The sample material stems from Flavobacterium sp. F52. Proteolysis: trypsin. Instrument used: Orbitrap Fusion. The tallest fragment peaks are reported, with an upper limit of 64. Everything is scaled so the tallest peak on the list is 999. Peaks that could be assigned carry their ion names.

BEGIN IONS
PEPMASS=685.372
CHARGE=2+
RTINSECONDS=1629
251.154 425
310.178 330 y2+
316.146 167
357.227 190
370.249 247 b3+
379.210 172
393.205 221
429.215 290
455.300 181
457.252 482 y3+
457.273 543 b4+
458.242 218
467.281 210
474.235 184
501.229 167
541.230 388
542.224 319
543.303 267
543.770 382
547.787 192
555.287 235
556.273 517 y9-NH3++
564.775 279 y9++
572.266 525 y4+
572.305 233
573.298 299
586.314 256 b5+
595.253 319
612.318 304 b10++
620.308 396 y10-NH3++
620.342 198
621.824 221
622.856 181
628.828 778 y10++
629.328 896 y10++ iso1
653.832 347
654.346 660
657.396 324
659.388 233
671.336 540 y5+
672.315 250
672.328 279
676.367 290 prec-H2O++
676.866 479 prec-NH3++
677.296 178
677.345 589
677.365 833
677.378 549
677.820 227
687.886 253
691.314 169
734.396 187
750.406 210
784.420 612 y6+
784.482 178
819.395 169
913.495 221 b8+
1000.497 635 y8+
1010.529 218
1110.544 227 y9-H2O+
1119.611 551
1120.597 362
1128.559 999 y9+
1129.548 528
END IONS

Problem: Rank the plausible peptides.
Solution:
#1 IKQSEIVDFYK (0.99)

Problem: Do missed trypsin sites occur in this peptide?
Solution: 1 skipped, after K2.

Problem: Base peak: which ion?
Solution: m/z: 1128.559 | Ion: y9+ | Description: the last 9 residues (QSEIVDFYK), charge 1+